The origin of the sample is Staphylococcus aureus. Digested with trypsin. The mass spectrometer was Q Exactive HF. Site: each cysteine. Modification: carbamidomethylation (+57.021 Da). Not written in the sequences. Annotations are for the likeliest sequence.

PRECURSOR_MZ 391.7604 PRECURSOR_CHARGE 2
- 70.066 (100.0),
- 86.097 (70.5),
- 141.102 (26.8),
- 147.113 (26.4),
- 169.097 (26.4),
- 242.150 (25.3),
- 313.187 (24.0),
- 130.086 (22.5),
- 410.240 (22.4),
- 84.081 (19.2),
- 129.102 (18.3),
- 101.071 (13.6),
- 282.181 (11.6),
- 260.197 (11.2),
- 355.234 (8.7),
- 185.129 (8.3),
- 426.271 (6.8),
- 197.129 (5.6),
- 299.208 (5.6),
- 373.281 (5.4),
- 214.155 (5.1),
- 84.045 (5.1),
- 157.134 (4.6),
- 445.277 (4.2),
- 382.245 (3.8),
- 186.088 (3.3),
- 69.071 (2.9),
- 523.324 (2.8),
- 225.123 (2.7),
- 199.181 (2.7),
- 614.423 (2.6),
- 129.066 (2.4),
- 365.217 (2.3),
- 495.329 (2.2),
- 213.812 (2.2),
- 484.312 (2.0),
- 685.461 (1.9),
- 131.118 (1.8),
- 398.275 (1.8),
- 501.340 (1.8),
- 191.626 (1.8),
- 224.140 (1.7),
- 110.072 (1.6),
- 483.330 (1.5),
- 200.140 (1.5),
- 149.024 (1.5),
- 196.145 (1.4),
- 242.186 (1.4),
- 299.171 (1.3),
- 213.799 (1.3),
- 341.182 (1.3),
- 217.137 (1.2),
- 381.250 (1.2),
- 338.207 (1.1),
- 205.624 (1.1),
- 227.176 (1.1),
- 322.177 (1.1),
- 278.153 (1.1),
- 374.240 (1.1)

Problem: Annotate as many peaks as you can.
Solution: y1 at 147.113, y2 at 260.197, y3 at 373.281, y4 at 501.340, y5 at 614.423, y6 at 685.461, b2 at 169.097, b3 at 282.181, b4 at 410.240, b5 at 523.324, y1-H2O at 129.102, y1-NH3 at 130.086, y2-H2O at 242.186, y4-H2O at 483.330, y4-NH3 at 484.312, a2 at 141.102, a4 at 382.245, a5 at 495.329, int. AL-CO at 157.134, int. AL at 185.129, int. II-CO at 199.181, int. LQ-CO at 214.155, int. II at 227.176, int. LQ at 242.150, int. ALQ at 313.187, int. LQI at 355.234, int. ALQI at 426.271, imm(P) at 70.066, imm(Q-NH3) at 84.045, imm(K-NH3) at 84.081, imm(L/I) at 86.097, imm(Q) at 101.071

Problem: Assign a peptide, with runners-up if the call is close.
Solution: PALQIIK (confidence 99%)

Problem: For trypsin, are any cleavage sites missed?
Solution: The peptide contains none.

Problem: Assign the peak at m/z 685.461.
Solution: Ion y6 is the peak at m/z 685.461: the last 6 residues (ALQIIK), charge 1+.

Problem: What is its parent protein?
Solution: Phosphate acetyltransferase (pta, P65862), residues 135 to 141.

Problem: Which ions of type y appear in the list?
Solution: y1, y2, y3, y4, y5 and y6.